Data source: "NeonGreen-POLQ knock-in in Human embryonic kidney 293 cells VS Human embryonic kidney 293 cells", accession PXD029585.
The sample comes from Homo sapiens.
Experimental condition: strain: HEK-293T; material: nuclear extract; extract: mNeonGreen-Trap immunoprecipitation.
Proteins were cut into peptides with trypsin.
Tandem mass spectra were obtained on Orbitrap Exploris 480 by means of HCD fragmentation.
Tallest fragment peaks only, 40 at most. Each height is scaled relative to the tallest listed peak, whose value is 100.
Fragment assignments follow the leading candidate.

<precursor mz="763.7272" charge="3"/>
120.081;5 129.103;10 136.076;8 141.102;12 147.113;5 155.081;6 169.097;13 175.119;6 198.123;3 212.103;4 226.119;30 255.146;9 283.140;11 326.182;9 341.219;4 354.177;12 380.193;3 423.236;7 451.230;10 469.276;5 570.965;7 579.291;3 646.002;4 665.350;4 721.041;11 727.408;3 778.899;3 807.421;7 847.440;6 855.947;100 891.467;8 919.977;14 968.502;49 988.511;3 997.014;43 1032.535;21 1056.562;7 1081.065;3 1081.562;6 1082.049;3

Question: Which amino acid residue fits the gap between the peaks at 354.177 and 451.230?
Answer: With a residue mass of 97.053, proline (P) matches the gap of 97.053.

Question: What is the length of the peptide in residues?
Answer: It has 26 residues.

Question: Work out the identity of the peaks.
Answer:
m/z 120.081: immonium F
m/z 141.102: AP-CO internal
m/z 155.081: GP internal
m/z 169.097: AP internal
m/z 175.119: y1
m/z 198.123: a3
m/z 212.103: GPG internal
m/z 226.119: b3
m/z 283.140: GPQ internal
m/z 326.182: a5
m/z 354.177: b5
m/z 380.193: PAGPG internal
m/z 423.236: y8 2+
m/z 451.230: b6
m/z 579.291: b8
m/z 721.041: y24 3+
m/z 727.408: y15 2+
m/z 807.421: y17 2+
m/z 847.440: y18-NH3 2+
m/z 855.947: y18 2+
m/z 891.467: y19 2+
m/z 919.977: y20 2+
m/z 968.502: y21 2+
m/z 997.014: y22 2+
m/z 1032.535: y23 2+
m/z 1056.562: y11
m/z 1081.065: y24 2+
m/z 1081.562: y24 2+ M+1

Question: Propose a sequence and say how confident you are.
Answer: GAPAGPGAPGCGLARPGGGPQAFGIR
Chance of being right: 0.99